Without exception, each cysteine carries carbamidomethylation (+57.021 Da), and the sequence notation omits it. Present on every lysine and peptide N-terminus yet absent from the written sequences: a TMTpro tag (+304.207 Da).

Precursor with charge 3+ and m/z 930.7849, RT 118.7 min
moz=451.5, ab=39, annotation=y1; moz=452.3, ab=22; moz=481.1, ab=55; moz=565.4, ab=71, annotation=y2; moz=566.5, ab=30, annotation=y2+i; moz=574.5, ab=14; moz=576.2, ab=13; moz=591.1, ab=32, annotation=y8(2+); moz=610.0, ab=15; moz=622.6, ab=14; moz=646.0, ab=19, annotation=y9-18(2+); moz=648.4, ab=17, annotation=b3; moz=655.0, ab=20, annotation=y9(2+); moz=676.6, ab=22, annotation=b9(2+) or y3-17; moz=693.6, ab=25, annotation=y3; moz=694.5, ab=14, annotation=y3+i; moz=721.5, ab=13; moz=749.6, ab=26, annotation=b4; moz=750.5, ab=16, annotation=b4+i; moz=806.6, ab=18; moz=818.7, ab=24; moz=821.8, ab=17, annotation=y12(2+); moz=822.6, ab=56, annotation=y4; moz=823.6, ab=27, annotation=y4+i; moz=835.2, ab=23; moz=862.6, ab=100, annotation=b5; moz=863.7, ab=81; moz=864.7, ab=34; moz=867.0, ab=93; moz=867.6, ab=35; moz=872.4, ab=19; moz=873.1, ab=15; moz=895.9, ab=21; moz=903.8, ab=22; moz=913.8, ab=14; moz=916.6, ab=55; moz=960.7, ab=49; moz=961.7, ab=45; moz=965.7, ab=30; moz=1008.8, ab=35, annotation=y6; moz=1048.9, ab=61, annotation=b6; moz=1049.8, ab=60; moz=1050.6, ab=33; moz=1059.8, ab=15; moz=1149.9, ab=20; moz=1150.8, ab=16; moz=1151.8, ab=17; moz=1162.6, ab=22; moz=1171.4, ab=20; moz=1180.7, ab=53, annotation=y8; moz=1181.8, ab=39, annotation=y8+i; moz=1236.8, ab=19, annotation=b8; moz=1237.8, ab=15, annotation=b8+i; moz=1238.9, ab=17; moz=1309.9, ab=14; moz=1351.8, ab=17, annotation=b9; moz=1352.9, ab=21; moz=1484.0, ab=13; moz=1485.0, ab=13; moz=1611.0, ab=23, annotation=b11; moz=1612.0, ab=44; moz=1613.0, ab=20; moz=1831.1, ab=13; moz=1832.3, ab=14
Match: DN[+0.9840]LTLWTSDMQGDGEEQNK
Confidence: fairly high
Chemical formula: C105[13C]14H186N26[15N]4O44S; Theoretical neutral mass: 2789.3311 Da; Intensity explained: 42%; Cleavages seen: 14 of 18; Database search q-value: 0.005; Taxon: Homo sapiens; Observed mass: 2789.333 Da; Order not shown by the fragments: D1-L3, G12-D13, G14-E15

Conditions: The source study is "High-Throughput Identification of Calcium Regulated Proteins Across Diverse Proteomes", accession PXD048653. Organism: Homo sapiens. Conditions of this sample: strain: HEK293T; material: cell lysate, soluble fraction after heating; treatment: thermal gradient 42-62 °C (PISA). Enzyme used for proteolysis: trypsin. Instrument: Orbitrap Eclipse, CID. MS2 resolution: low (0.5 m/z tolerance).